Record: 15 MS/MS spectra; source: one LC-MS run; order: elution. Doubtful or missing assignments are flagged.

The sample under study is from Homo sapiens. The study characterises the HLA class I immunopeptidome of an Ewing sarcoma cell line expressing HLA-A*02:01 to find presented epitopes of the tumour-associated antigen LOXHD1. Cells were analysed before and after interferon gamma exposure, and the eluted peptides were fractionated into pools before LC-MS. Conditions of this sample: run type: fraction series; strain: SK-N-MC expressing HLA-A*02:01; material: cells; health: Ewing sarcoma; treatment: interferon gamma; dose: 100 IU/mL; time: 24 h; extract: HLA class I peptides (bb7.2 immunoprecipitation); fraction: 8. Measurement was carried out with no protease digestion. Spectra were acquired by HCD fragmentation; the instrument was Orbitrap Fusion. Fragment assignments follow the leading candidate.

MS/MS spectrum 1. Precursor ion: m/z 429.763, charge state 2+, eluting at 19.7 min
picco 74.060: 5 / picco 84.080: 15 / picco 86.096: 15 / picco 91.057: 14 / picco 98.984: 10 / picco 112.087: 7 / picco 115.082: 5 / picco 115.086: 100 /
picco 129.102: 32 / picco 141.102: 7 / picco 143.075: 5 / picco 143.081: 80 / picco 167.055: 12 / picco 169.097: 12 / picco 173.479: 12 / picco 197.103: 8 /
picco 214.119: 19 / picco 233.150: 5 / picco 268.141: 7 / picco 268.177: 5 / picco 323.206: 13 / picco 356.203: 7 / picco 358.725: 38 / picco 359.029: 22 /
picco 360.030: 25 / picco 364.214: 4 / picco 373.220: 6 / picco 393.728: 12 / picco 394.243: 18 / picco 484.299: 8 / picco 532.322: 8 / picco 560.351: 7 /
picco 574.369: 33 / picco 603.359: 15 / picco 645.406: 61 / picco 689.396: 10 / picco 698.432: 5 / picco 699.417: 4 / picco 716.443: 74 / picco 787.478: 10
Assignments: y2+ +TL 233.150, y5+ +GRK 574.369, y6+ +A 645.406, y6++ 323.206, y7+ +A 716.443, y7++ 358.725, y8+ +A 787.478, y8++ 394.243, b2+ +AA 143.081, b3+ +A 214.119, b8++ 364.214, y7-H2O+ 698.432, y7-NH3+ 699.417, a2+ 115.086, internal AAGR 356.203, Imm-T 74.060, Imm-K-NH3 84.080, Imm-L/I 86.096, Imm-R-NH3 112.087
Hits:
  AAAAGRKTL [95%]

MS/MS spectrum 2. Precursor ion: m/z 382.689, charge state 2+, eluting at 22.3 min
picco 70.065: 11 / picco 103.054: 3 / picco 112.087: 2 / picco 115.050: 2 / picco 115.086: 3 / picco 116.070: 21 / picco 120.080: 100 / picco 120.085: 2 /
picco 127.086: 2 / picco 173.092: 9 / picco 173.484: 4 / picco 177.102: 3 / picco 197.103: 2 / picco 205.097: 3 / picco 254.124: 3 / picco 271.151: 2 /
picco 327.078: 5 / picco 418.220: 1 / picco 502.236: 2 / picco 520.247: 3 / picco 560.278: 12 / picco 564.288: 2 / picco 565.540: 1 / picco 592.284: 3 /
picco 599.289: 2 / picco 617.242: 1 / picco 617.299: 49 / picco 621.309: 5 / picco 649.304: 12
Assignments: y1+ +P 116.070, y2+ +G 173.092, y6+ 560.278, y7+ +G 617.299, b2+ +FG 205.097, b4+ +GR 418.220, b6+ +SS 592.284, b7+ +G 649.304, y7-H2O+ 599.289, a2+ 177.102, a6+ 564.288, a7+ 621.309, internal GG 115.050, internal GGR 271.151, Imm-P 70.065, Imm-R-NH3 112.087, Imm-F 120.080
Hits:
  FGGRSSGP [90%]

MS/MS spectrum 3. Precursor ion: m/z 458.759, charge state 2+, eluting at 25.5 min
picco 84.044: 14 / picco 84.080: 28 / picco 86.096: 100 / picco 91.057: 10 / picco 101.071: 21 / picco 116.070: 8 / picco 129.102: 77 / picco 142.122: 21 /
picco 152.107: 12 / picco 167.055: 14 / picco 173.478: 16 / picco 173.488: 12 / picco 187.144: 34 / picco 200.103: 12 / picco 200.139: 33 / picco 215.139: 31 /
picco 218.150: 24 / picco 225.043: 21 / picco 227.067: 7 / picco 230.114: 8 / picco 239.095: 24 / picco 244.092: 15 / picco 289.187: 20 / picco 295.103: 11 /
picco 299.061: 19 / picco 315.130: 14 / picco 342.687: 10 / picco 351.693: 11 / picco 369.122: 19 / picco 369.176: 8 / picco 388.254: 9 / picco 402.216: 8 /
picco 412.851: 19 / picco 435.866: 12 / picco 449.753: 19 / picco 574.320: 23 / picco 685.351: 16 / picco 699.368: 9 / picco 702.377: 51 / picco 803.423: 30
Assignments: y2+ +KA 218.150, y3+ +A 289.187, y4+ +V 388.254, y6+ +DA 574.320, y7+ +Q 702.377, y7++ 351.693, y8+ +T 803.423, y8++ 402.216, b2+ +LT 215.139, b7+ 699.368, y2-H2O+ 200.139, y7-NH3+ 685.351, y7-H2O++ 342.687, a2+ 187.144, precursor-H2O++ 449.753, internal TQ 230.114, internal QD 244.092, internal QDA 315.130, Imm-Q-NH3 84.044, Imm-K-NH3 84.080, Imm-L/I 86.096, Imm-Q 101.071
Hits:
  LTQDAVAKA [95%]

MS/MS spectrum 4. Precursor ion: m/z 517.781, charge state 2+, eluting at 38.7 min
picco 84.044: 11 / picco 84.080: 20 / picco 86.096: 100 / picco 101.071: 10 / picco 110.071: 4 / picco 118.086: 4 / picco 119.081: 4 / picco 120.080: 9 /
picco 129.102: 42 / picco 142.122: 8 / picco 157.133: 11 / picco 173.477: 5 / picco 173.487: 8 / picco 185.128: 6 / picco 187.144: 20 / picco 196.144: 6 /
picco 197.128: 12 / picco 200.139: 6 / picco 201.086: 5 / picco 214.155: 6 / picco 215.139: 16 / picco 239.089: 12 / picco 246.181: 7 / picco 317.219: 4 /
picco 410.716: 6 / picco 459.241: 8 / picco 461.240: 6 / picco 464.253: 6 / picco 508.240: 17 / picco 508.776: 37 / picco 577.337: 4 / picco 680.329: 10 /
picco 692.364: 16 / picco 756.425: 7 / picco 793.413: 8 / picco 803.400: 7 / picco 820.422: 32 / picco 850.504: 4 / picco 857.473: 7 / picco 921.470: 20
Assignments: y1+ +V 118.086, y2+ +K 246.181, y3+ +A 317.219, y4+ +M(+15.99) 464.253, y5+ +L 577.337, y6+ +D 692.364, y7+ +Q 820.422, y7++ 410.716, y8+ +T 921.470, y8++ 461.240, b2+ +IT 215.139, b8++ 459.241, y7-CH4SO+ 756.425, y7-NH3+ 803.400, y8-CH4SO+ 857.473, b2-H2O+ 197.128, a2+ 187.144, precursor-H2O++ 508.776, internal AK 200.139, Imm-Q-NH3 84.044, Imm-K-NH3 84.080, Imm-L/I 86.096, Imm-Q 101.071
Hits:
  ITQDLM(+15.99)AKV [99%]

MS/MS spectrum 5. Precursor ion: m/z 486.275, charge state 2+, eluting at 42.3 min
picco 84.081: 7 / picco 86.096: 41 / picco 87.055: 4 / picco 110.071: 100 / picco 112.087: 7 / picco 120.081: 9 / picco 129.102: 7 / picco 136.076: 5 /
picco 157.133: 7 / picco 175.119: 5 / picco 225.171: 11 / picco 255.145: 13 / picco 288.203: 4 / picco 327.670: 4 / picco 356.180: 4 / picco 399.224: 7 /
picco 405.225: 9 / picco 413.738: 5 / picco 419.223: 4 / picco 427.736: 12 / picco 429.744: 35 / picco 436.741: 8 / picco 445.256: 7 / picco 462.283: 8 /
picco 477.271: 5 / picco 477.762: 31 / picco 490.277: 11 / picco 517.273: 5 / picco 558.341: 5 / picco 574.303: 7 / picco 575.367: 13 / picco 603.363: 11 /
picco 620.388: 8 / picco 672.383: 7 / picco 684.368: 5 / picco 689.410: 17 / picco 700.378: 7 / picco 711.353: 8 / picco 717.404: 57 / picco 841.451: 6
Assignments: y2+ +HV 255.145, b4+ 490.277, b5+ +L 603.363, b6+ +N 717.404, b7++ +H 427.736, b6-NH3+ 700.378, b7-NH3++ 419.223, a4+ 462.283, a5+ 575.367, a6+ 689.410, precursor-H2O++ 477.271, precursor-NH3++ 477.762, Imm-L/I 86.096, Imm-N 87.055, Imm-H 110.071, Imm-R-NH3 112.087, Imm-Y 136.076
Hits:
  RLGYLNHV [85%]

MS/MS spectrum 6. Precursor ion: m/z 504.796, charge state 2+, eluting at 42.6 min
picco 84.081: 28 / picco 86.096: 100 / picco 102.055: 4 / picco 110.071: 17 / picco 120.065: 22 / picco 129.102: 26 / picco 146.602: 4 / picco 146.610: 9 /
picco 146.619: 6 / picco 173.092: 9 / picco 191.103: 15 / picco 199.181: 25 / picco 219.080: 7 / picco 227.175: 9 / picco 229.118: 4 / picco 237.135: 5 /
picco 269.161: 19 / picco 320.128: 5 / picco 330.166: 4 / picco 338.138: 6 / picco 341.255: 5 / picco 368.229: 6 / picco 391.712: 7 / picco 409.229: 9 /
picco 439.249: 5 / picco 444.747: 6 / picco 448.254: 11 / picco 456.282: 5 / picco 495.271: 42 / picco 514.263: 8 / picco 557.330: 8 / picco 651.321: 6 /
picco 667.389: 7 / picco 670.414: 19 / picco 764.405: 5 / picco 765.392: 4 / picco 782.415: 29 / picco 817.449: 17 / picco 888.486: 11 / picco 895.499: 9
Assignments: y2+ +HL 269.161, y3+ +V 368.229, y6+ +NGK 667.389, y7+ +D 782.415, y7++ 391.712, y8+ +L 895.499, y8++ 448.254, b2+ +IL 227.175, b8++ 439.249, y7-H2O+ 764.405, y7-NH3+ 765.392, a2+ 199.181, internal LD 229.118, internal VH 237.135, Imm-K-NH3 84.081, Imm-L/I 86.096, Imm-H 110.071
Hits:
  ILDNGKVHL [98%]
Apparently also in the isolation window: KVLDTIM(+15.99)AT/2 at m/z 504.28, with y1+ 120.065, y2+ 191.103, y3+ 338.138, b3+ 341.255, b4+ 456.282, b5+ 557.330, b6+ 670.414, b7+ 817.449, b8+ 888.486

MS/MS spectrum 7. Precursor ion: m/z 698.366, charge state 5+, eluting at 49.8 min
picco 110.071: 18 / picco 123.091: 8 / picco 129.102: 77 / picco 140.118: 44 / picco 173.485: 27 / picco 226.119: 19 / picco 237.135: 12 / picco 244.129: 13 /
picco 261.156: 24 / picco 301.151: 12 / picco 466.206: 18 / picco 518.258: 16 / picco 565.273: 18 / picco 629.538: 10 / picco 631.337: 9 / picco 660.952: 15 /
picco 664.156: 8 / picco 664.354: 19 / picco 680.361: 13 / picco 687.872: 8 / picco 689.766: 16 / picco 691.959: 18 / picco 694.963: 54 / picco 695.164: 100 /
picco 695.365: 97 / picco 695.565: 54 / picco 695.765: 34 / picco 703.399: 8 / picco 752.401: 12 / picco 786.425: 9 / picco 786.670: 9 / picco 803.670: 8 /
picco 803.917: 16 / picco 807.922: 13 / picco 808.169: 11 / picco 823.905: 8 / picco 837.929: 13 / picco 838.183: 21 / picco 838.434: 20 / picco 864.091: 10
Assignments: no assignments
Hits: unassigned

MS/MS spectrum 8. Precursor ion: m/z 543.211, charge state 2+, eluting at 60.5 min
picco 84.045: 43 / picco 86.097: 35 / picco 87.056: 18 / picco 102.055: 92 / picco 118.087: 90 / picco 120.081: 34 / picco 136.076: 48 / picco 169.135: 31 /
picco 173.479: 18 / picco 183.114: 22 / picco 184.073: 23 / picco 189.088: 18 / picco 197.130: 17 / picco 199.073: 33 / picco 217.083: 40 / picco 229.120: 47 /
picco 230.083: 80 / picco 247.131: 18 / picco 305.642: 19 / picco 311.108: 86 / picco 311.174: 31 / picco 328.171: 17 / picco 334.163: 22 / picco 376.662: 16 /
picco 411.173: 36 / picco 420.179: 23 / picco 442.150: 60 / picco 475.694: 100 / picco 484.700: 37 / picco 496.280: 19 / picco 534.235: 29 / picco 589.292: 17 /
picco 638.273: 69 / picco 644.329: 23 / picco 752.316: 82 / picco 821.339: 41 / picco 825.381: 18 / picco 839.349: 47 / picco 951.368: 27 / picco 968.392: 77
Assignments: no assignments
Hits: unknown

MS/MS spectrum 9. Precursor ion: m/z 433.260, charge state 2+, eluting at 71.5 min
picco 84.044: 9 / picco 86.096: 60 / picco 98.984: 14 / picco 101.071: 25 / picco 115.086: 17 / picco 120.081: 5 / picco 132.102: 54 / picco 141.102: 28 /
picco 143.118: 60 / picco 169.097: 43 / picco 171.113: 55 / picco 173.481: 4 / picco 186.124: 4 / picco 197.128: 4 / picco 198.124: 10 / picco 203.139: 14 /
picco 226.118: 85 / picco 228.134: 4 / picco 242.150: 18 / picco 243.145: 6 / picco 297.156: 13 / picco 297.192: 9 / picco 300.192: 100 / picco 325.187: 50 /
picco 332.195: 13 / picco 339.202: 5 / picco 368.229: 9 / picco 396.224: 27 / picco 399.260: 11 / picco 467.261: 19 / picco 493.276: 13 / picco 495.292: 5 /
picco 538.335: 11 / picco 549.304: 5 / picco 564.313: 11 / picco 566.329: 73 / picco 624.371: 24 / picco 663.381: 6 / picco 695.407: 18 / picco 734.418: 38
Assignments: y1+ +L 132.102, y2+ +A 203.139, y3+ +P 300.192, y4+ +V 399.260, y6+ +PQ 624.371, y7+ +A 695.407, b2+ +AV 171.113, b3+ +A 242.150, b4+ +P 339.202, b5+ +Q 467.261, b6+ +V 566.329, b7+ +P 663.381, b8+ +A 734.418, b6-NH3+ 549.304, a2+ 143.118, a6+ 538.335, internal AP-CO 141.102, internal AP 169.097, internal VP 197.128, internal PQ-CO 198.124, internal PQ 226.118, internal QV 228.134, internal APQ 297.156, internal PQV 325.187, internal VAPQ 396.224, internal PQVPA 493.276, Imm-Q-NH3 84.044, Imm-L/I 86.096, Imm-Q 101.071
Hits:
  AVAPQVPAL [98%]

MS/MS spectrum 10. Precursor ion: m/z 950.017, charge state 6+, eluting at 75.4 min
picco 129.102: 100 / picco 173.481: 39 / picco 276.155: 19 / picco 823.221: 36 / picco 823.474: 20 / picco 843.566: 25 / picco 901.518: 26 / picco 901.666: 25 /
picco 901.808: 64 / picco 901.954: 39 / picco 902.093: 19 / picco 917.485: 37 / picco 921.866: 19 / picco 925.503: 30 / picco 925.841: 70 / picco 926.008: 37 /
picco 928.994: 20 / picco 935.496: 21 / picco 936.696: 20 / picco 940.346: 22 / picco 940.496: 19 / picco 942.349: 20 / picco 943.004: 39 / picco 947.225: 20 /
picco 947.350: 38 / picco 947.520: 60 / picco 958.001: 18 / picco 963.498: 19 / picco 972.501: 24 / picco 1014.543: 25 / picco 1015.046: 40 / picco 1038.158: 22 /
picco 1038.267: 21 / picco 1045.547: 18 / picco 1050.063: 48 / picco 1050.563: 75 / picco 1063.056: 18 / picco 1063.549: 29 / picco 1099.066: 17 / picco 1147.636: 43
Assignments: no assignments
Hits: unidentified

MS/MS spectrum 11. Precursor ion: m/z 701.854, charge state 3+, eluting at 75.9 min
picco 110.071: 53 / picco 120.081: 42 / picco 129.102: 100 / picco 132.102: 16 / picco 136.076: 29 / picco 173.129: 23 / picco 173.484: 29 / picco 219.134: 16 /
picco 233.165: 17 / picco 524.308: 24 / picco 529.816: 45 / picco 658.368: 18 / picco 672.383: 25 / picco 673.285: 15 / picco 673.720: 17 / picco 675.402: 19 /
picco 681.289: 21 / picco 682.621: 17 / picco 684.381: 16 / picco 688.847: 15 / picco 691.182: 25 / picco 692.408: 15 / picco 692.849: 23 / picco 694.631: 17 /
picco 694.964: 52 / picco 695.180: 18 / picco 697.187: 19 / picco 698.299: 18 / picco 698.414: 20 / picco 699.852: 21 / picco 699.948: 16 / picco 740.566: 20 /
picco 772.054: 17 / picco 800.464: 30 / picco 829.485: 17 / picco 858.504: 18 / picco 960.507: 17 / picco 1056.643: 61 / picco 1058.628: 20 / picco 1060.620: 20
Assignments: no assignments
Hits: no confident match

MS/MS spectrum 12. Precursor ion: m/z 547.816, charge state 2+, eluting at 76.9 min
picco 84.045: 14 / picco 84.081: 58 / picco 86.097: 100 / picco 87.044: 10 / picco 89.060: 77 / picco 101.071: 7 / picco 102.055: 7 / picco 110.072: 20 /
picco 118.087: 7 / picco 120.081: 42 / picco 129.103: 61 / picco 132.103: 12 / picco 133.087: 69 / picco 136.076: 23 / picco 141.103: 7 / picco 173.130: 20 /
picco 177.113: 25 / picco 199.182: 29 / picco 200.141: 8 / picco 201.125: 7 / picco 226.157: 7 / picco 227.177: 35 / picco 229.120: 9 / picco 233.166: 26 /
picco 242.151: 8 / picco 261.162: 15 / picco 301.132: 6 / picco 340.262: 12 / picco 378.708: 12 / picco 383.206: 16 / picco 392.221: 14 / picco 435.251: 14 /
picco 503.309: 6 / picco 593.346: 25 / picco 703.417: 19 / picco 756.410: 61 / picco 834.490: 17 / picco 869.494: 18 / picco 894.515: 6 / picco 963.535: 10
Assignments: no assignments
Hits: not identified

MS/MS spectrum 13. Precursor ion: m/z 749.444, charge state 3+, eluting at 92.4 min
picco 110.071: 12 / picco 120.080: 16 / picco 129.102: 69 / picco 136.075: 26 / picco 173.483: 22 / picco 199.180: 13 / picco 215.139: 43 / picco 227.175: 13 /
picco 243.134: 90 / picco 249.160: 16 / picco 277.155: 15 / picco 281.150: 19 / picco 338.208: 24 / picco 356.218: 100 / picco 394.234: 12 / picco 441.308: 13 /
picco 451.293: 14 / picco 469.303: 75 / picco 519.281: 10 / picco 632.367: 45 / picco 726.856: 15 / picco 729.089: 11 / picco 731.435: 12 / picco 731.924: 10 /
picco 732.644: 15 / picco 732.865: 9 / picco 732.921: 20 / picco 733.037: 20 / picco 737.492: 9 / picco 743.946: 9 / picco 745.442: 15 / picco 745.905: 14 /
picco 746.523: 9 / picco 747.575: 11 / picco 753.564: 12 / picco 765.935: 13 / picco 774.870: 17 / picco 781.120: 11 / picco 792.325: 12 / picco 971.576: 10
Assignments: no assignments
Hits: none found

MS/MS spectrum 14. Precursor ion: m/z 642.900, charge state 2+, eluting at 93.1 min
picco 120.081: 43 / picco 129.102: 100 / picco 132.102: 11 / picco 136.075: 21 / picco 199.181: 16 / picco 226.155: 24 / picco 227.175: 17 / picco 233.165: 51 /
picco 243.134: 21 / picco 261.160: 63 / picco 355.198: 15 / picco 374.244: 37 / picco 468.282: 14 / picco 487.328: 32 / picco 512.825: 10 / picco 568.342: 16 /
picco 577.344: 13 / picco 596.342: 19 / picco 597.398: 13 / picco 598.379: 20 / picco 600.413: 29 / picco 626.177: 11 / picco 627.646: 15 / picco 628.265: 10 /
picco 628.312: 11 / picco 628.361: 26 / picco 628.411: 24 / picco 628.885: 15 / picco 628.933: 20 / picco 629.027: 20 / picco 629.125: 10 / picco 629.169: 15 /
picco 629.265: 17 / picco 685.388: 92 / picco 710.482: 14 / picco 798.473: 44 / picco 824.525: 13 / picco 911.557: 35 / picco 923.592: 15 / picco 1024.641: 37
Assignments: y6+ 685.388, y7+ +L 798.473, y8+ +I 911.557, y9+ +I 1024.641, y9++ 512.825, b2+ +FL 261.160, b3+ +I 374.244, b4+ +I 487.328, b5+ +L 600.413, b10++ 598.379, a2+ 233.165, internal LI-CO 199.181, internal PK 226.155, internal LI 227.175, internal EL 243.134, internal PKE 355.198, internal LPKE 468.282, internal PKELQ 596.342, Imm-F 120.081
Hits:
  FLIILPKELQA [95%]

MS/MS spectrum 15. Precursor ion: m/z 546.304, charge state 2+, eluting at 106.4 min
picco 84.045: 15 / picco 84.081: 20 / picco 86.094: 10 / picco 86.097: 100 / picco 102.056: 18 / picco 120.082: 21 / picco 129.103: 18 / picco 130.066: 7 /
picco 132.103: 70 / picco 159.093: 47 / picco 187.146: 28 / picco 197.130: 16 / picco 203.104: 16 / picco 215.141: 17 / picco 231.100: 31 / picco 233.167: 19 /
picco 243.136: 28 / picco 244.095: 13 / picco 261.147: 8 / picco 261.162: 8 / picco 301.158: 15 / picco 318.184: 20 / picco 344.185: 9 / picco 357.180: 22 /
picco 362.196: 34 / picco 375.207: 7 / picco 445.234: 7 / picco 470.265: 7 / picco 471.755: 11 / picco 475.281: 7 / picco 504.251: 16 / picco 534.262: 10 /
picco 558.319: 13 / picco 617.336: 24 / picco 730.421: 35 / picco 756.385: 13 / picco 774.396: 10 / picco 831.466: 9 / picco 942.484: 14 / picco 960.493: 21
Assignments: y1+ +L 132.103, y2+ +E 261.147, y3+ +T 362.196, y4+ +I 475.281, b2+ +FI 261.162, b3+ +N 375.207, b4+ +E 504.251, b5+ +L 617.336, b6+ +I 730.421, b7+ +T 831.466, y2-H2O+ 243.136, y3-H2O+ 344.185, a2+ 233.167, internal IT-CO 187.146, internal IT-H2O 197.130, internal TE-CO 203.104, internal IT 215.141, internal TE 231.100, internal NE 244.095, internal INE 357.180, internal INEL 470.265, Imm-E-H2O 84.045, Imm-L/I 86.097, Imm-E 102.056, Imm-F 120.082
Hits:
  FINELITEL [98%]